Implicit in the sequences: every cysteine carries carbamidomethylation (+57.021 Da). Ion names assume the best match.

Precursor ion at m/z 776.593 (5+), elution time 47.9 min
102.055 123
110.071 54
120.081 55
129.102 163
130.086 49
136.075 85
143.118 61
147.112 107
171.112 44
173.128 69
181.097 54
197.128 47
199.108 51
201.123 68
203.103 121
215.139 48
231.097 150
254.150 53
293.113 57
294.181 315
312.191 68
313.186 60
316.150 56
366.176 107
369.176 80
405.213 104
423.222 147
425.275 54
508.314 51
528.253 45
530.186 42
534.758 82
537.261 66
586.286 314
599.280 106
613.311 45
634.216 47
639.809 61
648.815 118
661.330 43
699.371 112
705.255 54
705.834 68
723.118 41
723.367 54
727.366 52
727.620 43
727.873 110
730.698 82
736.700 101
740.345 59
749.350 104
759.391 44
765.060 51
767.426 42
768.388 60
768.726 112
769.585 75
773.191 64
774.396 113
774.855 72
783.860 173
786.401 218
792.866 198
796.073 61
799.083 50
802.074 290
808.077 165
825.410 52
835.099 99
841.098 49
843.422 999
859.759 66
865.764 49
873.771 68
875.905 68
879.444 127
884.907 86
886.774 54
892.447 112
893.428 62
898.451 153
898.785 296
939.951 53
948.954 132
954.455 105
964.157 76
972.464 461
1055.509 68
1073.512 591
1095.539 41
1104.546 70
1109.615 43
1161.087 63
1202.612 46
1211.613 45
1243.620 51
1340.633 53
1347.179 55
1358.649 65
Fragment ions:
m/z 147.112: y1
m/z 294.181: y2
m/z 423.222: y3
m/z 586.286: y4
m/z 699.371: y5
m/z 786.401: y6
m/z 843.422: y7
m/z 972.464: y8
m/z 1073.512: y9
m/z 537.261: y9++
m/z 1243.620: y11
m/z 1358.649: y12
m/z 366.176: b3
m/z 534.758: b8++
m/z 599.280: b9++
m/z 648.815: b10++
m/z 705.834: b11++
m/z 749.350: b12++
m/z 792.866: b13++
m/z 884.907: b15++
m/z 948.954: b16++
m/z 1104.546: b19++
m/z 736.700: b19+++
m/z 1161.087: b20++
m/z 774.396: b20+++
m/z 1211.613: b21++
m/z 808.077: b21+++
m/z 841.098: b22+++
m/z 879.444: b23+++
m/z 1347.179: b24++
m/z 898.451: b24+++
m/z 129.102: y1-H2O
m/z 130.086: y1-NH3
m/z 405.213: y3-H2O
m/z 768.388: y6-H2O
m/z 825.410: y7-H2O
m/z 954.455: y8-H2O
m/z 1055.509: y9-H2O
m/z 528.253: y9-H2O++
m/z 1340.633: y12-H2O
m/z 727.366: b6-H2O
m/z 639.809: b10-H2O++
m/z 740.345: b12-H2O++
m/z 783.860: b13-H2O++
m/z 875.905: b15-H2O++
m/z 939.951: b16-H2O++
m/z 1095.539: b19-H2O++
m/z 1202.612: b21-H2O++
m/z 102.055: a1
m/z 201.123: a2
m/z 773.191: precursor-NH3^5
m/z 143.118: int GL-CO
m/z 171.112: int GL
m/z 181.097: int PT-H2O
m/z 197.128: int TI-H2O
m/z 199.108: int PT
m/z 203.103: int TE-CO
m/z 215.139: int TI
m/z 231.097: int TE
m/z 293.113: int YE
m/z 312.191: int PTI
m/z 313.186: int PSK
m/z 316.150: int TVD
m/z 425.275: int PTIL
m/z 110.071: H immonium
m/z 120.081: F immonium
m/z 136.075: Y immonium
m/z 898.785: b24+++ iso1
Leading candidate: EVHHKNWHEVNSSPSKPTILTVDGLTEGSLYEFK (near certain)
Cleavages seen: 24 of 33
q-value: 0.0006
Neutral mass: 3877.929 Da
Residues the ladder does not order: E1-H3, H4-H8, P14-S15, P17-I19

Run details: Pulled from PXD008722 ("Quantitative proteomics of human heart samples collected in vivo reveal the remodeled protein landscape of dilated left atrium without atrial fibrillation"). Sample species: Homo sapiens. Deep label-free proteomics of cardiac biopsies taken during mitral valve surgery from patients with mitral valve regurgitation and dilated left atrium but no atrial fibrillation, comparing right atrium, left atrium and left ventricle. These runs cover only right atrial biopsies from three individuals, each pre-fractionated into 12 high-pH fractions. Conditions of this sample: material: right atrium biopsy; clinical group: mitral valve regurgitation; fraction: 2. The peptides result from digestion with trypsin. Spectra from Q Exactive, fragmentation method HCD.